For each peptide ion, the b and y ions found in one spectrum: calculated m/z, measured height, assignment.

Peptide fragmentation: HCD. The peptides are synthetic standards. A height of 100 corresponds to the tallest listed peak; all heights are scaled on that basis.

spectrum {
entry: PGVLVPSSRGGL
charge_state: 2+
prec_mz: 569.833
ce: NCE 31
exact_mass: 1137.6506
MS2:
155.081, 16 b2
254.150, 38 b3
337.185, 2 y7++
367.234, 40 b4
466.302, 15 b5
576.310, 2 y6
673.363, 100 y7
772.431, 21 y8
885.515, 16 y9
984.584, 2 y10
1041.605, 5 y11
}

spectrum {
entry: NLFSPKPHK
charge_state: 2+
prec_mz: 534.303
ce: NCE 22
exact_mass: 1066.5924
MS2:
147.113, 24 y1
228.134, 76 b2
284.172, 2 y2
303.690, 1 y5++
347.206, 5 y6++
375.203, 40 b3
381.224, 17 y3
420.740, 54 y7++
461.251, 7 b8++
462.235, 16 b4
477.282, 16 y8++
509.319, 3 y4
606.372, 42 y5
687.382, 3 b6
693.404, 61 y6
784.435, 1 b7
840.473, 100 y7
921.494, 22 b8
}

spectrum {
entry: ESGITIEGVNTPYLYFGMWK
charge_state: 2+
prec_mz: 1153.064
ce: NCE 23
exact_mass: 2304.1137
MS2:
333.192, 27 y2
387.187, 18 b4
488.235, 27 b5
521.254, 36 y4
601.319, 36 b6
668.323, 36 y5
730.362, 36 b7
787.383, 18 b8
831.386, 36 y6
886.452, 36 b9
959.974, 27 y16++
1000.495, 18 b10
1101.542, 45 b11
1204.586, 100 y9
1305.634, 36 y10
1419.677, 73 y11
1575.766, 45 y13
1704.809, 27 y14
}

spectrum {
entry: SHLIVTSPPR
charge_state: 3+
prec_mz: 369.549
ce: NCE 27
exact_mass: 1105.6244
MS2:
175.119, 20 y1
185.116, 13 y3++
225.098, 21 b2
228.632, 3 y4++
272.172, 19 y2
279.156, 1 y5++
326.195, 2 b6++
338.182, 48 b3
369.224, 100 y3
451.266, 39 b4
456.257, 36 y4
550.335, 13 b5
557.304, 22 y5
651.382, 2 b6
}

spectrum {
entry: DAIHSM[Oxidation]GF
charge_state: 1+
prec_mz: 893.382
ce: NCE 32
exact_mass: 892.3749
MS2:
187.071, 3 b2
223.108, 5 y2
370.143, 7 y3
437.214, 100 b4
457.175, 12 y4
524.246, 70 b5
594.234, 79 y5
671.282, 18 b6
707.318, 11 y6
728.303, 9 b7
778.355, 5 y7
}

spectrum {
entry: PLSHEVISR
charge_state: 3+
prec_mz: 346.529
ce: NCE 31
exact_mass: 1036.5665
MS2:
175.119, 57 y1
188.121, 3 y3++
211.144, 7 b2
218.121, 22 b4++
262.151, 48 y2
282.642, 24 b5++
298.176, 7 b3
332.177, 2 b6++
370.706, 92 y6++
375.235, 99 y3
414.222, 45 y7++
435.235, 20 b4
470.764, 17 y8++
474.303, 82 y4
564.278, 14 b5
603.346, 100 y5
663.346, 2 b6
740.405, 12 y6
827.437, 7 y7
}

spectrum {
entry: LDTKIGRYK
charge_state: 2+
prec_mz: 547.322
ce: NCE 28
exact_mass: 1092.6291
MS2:
147.113, 3 y1
229.118, 11 b2
310.176, 3 y2
330.166, 4 b3
382.742, 8 y6++
392.737, 1 b7++
433.266, 100 y7++
458.261, 4 b4
466.277, 1 y3
474.269, 4 b8++
490.780, 25 y8++
523.299, 35 y4
571.345, 8 b5
636.383, 56 y5
764.478, 12 y6
784.468, 2 b7
865.525, 11 y7
947.531, 2 b8
980.552, 4 y8
}

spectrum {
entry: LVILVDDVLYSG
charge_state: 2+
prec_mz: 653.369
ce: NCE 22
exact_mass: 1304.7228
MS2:
163.071, 100 y2
213.160, 43 b2
326.135, 48 y3
326.244, 18 b3
439.328, 20 b4
538.287, 9 y5
538.396, 17 b5
768.450, 21 b7
867.519, 40 b8
980.603, 74 b9
1093.578, 9 y10
1143.666, 20 b10
}

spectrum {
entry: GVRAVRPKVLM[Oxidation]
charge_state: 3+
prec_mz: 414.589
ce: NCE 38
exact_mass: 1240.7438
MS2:
157.097, 8 b2
166.053, 56 y1
279.137, 7 y2
313.198, 8 b3
320.206, 25 b6++
368.732, 2 b7++
384.235, 6 b4
432.780, 100 b8++
482.314, 32 b9++
483.304, 11 b5
538.856, 9 b10++
639.405, 3 b6
736.458, 6 b7
}

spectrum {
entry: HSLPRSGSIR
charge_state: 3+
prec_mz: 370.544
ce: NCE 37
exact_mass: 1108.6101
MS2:
175.119, 87 y1
225.098, 37 b2
288.203, 8 y2
296.172, 4 b5++
338.182, 14 b3
368.198, 3 b7++
375.235, 8 y3
386.725, 44 y7++
411.714, 5 b8++
432.257, 27 y4
443.267, 24 y8++
486.783, 100 y9++
519.289, 74 y5
735.390, 1 b7
772.442, 5 y7
}

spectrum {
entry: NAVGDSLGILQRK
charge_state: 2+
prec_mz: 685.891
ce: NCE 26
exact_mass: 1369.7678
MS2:
186.087, 45 b2
285.156, 53 b3
303.214, 7 y2
431.272, 11 y3
457.204, 13 b5
543.817, 22 y10++
544.357, 19 y4
593.351, 84 y11++
628.870, 18 y12++
714.462, 39 y6
827.546, 8 y7
914.578, 27 y8
1029.605, 11 y9
1086.627, 100 y10
1185.695, 20 y11
}

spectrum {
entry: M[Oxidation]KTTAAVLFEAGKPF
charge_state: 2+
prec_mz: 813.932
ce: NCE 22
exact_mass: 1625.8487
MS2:
263.139, 100 y2
276.138, 56 b2
377.185, 11 b3
519.293, 11 y5
682.866, 67 b13++
719.376, 33 b7
795.404, 33 y7
832.460, 22 b8
908.488, 22 y8
979.528, 11 b9
1078.593, 11 y10
1108.571, 11 b10
1179.608, 11 b11
1250.678, 11 y12
1351.726, 22 y13
1364.724, 33 b13
}